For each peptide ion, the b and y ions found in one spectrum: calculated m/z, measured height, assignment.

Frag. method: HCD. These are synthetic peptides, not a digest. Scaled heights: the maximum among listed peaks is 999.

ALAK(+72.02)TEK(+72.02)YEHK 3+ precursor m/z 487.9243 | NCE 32
<pre>
1) mz 147.113 abund 304 (y1)
2) mz 185.128 abund 999 (b2)
3) mz 207.111 abund 65 (y3²⁺)
4) mz 256.166 abund 36 (b3)
5) mz 284.172 abund 341 (y2)
6) mz 288.642 abund 10 (y4²⁺)
7) mz 413.214 abund 130 (y3)
8) mz 456.282 abund 52 (b4)
9) mz 503.746 abund 135 (y7²⁺)
10) mz 525.279 abund 20 (b8²⁺)
11) mz 576.278 abund 185 (y4)
12) mz 603.804 abund 178 (y8²⁺)
13) mz 639.322 abund 406 (y9²⁺)
14) mz 686.372 abund 4 (b6)
15) mz 695.864 abund 49 (y10²⁺)
16) mz 776.394 abund 195 (y5)
17) mz 905.436 abund 173 (y6)
18) mz 1006.484 abund 407 (y7)
19) mz 1206.600 abund 15 (y8)
</pre>

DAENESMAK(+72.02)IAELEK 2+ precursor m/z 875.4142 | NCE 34
<pre>
1) mz 147.113 abund 375 (y1)
2) mz 187.071 abund 852 (b2)
3) mz 276.155 abund 328 (y2)
4) mz 316.114 abund 353 (b3)
5) mz 389.239 abund 476 (y3)
6) mz 430.157 abund 192 (b4)
7) mz 518.282 abund 478 (y4)
8) mz 559.199 abund 291 (b5)
9) mz 589.319 abund 999 (y5)
10) mz 646.231 abund 73 (b6)
11) mz 702.403 abund 769 (y6)
12) mz 777.272 abund 43 (b7)
13) mz 902.519 abund 723 (y7)
14) mz 973.556 abund 779 (y8)
15) mz 1104.597 abund 457 (y9)
16) mz 1191.629 abund 737 (y10)
17) mz 1320.672 abund 175 (y11)
18) mz 1434.714 abund 169 (y12)
</pre>

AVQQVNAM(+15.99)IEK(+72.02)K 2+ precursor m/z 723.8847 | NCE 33
<pre>
1) mz 147.113 abund 555 (y1)
2) mz 171.113 abund 526 (b2)
3) mz 299.171 abund 532 (b3)
4) mz 347.229 abund 884 (y2)
5) mz 427.230 abund 314 (b4)
6) mz 476.271 abund 417 (y3)
7) mz 526.298 abund 93 (b5)
8) mz 589.356 abund 344 (y4)
9) mz 736.391 abund 285 (y5)
10) mz 807.428 abund 262 (y6)
11) mz 921.471 abund 999 (y7)
12) mz 1020.539 abund 679 (y8)
13) mz 1148.598 abund 284 (y9)
14) mz 1276.657 abund 92 (y10)
</pre>

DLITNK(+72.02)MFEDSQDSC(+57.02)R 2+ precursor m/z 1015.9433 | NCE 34
<pre>
1) mz 175.119 abund 418 (y1)
2) mz 229.118 abund 999 (b2)
3) mz 342.202 abund 272 (b3)
4) mz 443.250 abund 135 (b4)
5) mz 557.293 abund 126 (b5)
6) mz 757.409 abund 349 (b6)
</pre>

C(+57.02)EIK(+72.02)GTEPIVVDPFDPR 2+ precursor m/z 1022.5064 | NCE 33
<pre>
1) mz 175.119 abund 58 (y1)
2) mz 272.172 abund 999 (y2)
3) mz 631.320 abund 341 (y5)
4) mz 746.347 abund 107 (y6)
5) mz 845.415 abund 67 (y7)
6) mz 944.484 abund 62 (y8)
7) mz 1154.620 abund 257 (y10)
8) mz 1283.663 abund 32 (y11)
9) mz 1384.711 abund 18 (y12)
10) mz 1441.732 abund 71 (y13)
</pre>

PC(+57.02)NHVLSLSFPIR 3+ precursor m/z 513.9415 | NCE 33
<pre>
1) mz 175.119 abund 195 (y1)
2) mz 193.132 abund 70 (y3²⁺)
3) mz 255.100 abund 265 (b4²⁺)
4) mz 258.091 abund 42 (b2)
5) mz 266.666 abund 18 (y4²⁺)
6) mz 288.203 abund 35 (y2)
7) mz 304.634 abund 323 (b5²⁺)
8) mz 310.182 abund 46 (y5²⁺)
9) mz 361.176 abund 124 (b6²⁺)
10) mz 366.724 abund 4 (y6²⁺)
11) mz 372.134 abund 116 (b3)
12) mz 385.256 abund 512 (y3)
13) mz 404.692 abund 160 (b7²⁺)
14) mz 461.234 abund 13 (b8²⁺)
15) mz 504.750 abund 17 (b9²⁺)
16) mz 509.193 abund 999 (b4)
17) mz 532.324 abund 282 (y4)
18) mz 584.846 abund 14 (y10²⁺)
19) mz 608.261 abund 315 (b5)
20) mz 619.356 abund 814 (y5)
21) mz 641.867 abund 4 (y11²⁺)
22) mz 721.345 abund 77 (b6)
23) mz 721.882 abund 18 (y12²⁺)
24) mz 732.440 abund 257 (y6)
25) mz 808.377 abund 101 (b7)
26) mz 819.472 abund 847 (y7)
27) mz 921.461 abund 16 (b8)
28) mz 932.556 abund 480 (y8)
29) mz 1008.493 abund 22 (b9)
30) mz 1031.625 abund 54 (y9)
31) mz 1155.562 abund 4 (b10)
32) mz 1168.684 abund 9 (y10)
</pre>

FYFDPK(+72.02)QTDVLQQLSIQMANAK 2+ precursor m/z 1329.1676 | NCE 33
<pre>
1) mz 147.113 abund 440 (y1)
2) mz 311.139 abund 819 (b2)
3) mz 332.193 abund 676 (y3)
4) mz 403.230 abund 693 (y4)
5) mz 534.270 abund 712 (y5)
6) mz 662.329 abund 999 (y6)
7) mz 775.413 abund 556 (y7)
8) mz 862.445 abund 552 (y8)
9) mz 975.529 abund 430 (y9)
</pre>